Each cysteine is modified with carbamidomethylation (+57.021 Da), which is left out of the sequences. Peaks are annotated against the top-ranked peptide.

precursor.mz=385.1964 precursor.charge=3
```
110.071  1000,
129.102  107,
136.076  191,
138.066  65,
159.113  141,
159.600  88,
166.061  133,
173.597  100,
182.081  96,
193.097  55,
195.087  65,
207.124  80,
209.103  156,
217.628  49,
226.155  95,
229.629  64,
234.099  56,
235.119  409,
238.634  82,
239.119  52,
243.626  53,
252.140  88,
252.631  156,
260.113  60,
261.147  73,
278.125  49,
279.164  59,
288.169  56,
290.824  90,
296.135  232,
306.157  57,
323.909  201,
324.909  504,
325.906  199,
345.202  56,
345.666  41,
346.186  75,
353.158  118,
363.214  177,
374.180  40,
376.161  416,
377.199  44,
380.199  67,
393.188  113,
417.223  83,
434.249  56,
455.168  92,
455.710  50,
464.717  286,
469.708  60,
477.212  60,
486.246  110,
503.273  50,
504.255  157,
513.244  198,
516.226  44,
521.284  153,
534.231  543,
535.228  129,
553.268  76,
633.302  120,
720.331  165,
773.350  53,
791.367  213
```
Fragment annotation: immonium H 110.071; y5 534.231; y3 376.161; int PH 235.119; y9 2+ 464.717; int HAS 296.135; y8 791.367; y10 2+ 513.244; immonium Y 136.076; b3 363.214; y7 720.331; b5-NH3 504.255; int HA 209.103; b5-NH3 2+ 252.631; b5 521.284; y6 633.302; int GTHG 353.158; int PHAS 393.188; b3-NH3 2+ 173.597; y1 182.081; b2 226.155; b5-H2O 2+ 252.140; b4-NH3 417.223; int PH-CO 207.124; b3-NH3 346.186; b5 2+ 261.147; int HG 195.087; y4 477.212; int PHA 306.157; b3-H2O 345.202; b4 434.249; y8-H2O 773.350; y9-H2O 2+ 455.710; b5-H2O 503.273; int HAS-H2O 278.125; b4 2+ 217.628
Ranked matches: {"KPHASVGTHGY": "near certain, 99%"}
Modifications: none | Elemental formula: C51H76N16O15 | Precursor error: -0.2 ppm | Share of listed intensity explained: 69% | Measured neutral mass: 1152.567 Da | Stretches of unproven order: H9-G10

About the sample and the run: Sample: Homo sapiens. For these spectra the fragmentation method was HCD.